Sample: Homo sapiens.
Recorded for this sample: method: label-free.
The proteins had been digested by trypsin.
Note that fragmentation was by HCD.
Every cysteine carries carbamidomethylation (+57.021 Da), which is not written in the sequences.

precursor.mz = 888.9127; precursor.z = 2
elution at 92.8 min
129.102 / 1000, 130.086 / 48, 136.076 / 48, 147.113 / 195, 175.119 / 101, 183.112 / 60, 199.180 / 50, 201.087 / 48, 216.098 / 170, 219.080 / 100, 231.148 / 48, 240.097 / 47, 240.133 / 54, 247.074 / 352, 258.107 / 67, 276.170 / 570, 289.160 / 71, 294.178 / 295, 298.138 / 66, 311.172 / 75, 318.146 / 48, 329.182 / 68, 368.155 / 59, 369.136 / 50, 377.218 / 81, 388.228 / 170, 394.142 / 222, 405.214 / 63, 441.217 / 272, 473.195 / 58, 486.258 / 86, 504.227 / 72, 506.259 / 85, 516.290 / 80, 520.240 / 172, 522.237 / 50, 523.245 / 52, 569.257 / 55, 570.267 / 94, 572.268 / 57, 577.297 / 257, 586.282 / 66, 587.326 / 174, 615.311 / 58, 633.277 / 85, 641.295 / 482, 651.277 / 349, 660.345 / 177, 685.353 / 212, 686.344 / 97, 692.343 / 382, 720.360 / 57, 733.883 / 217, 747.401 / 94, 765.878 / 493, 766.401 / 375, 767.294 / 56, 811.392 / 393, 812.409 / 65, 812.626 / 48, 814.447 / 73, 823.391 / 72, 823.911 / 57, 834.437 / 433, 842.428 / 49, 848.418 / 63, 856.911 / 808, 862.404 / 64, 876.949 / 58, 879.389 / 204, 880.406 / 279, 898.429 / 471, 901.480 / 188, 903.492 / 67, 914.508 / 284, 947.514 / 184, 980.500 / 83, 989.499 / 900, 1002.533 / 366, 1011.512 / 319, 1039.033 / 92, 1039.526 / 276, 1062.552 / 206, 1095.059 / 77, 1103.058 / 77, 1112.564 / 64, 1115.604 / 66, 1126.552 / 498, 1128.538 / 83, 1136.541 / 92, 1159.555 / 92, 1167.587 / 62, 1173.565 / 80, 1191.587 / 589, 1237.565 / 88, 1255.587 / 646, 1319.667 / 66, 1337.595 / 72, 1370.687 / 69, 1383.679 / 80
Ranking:
- MDFKEDLSGIAEM[Oxidation]FK (0.99)
PTMs: oxidation on M13; Calculated monoisotopic mass: 1775.8110 Da; Precursor error: -0.1 ppm; Share of listed intensity explained: 64%; Measured neutral mass: 1775.811 Da; Residues the ladder does not order: G9-I10, A11-E12
Annotation:
y1	147.113
y2	294.178
y3	441.217
y5	641.295
y7	811.392
y8	898.429
y9	1011.512
y9²⁺	506.259
y10	1126.552
y11	1255.587
y12	1383.679
y12²⁺	692.343
y13²⁺	765.878
y14²⁺	823.391
b2	247.074
b3	394.142
b4	522.237
b5	651.277
b7	879.389
b10	1136.541
y1-H2O	129.102
y1-NH3	130.086
y2-H2O	276.170
y3-CH4SO	377.218
y5-CH4SO	577.297
y7-CH4SO	747.401
y8-CH4SO	834.437
y9-CH4SO	947.514
y11-CH4SO	1191.587
y11-H2O	1237.565
y12-CH4SO²⁺	660.345
y13-CH4SO²⁺	733.883
b4-H2O	504.227
b5-H2O	633.277
a2	219.080
precursor-CH4SO²⁺	856.911
precursor-NH3²⁺	880.406
int SGIA	329.182
int FKE	405.214
int KEDL	486.258
int DFKE	520.240